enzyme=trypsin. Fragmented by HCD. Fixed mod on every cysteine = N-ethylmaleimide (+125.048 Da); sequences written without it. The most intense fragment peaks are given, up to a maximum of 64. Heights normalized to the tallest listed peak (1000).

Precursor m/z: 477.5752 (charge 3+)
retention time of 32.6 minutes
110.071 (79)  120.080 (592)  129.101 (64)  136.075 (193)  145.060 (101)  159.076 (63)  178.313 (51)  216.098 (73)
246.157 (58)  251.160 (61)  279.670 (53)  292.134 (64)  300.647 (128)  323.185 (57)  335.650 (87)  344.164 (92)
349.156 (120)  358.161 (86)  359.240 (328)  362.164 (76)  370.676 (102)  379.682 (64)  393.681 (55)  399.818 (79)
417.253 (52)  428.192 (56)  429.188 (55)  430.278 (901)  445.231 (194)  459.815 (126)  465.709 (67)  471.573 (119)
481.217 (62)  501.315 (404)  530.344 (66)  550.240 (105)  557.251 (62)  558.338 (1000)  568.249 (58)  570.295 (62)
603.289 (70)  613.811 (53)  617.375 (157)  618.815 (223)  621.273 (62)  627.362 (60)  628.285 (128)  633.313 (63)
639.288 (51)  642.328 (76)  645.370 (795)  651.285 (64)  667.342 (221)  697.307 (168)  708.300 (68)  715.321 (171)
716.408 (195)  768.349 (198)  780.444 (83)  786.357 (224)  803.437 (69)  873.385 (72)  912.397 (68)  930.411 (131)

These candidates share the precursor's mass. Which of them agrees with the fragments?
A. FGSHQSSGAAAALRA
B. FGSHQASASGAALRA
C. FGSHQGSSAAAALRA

B
b and y ions matched: 13 for A, 25 for B and 13 for C.

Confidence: almost certain, 99%
Marked peaks:
558.338  y6
430.278  y4
645.370  y7
120.080  immonium F
501.315  y5
359.240  y3
786.357  b8
768.349  b8-H2O
716.408  y8
715.321  b7
697.307  b7-H2O
930.411  b10
628.285  b6
349.156  b7-H2O^2
471.573  parent-H2O^3
145.060  int. GS
358.161  b7^2
110.071  immonium H
642.328  y14^2
216.098  int. ASG
873.385  b9
803.437  y9
912.397  b10-H2O
465.709  b10^2
292.134  b3
633.313  y14-H2O^2
159.076  int. AS
570.295  y12^2
557.251  b5
251.160  y5^2
627.362  y7-H2O
246.157  y2
323.185  y7^2
428.192  b9-H2O^2
393.681  b8^2
429.188  b4
613.811  y13^2
279.670  y6^2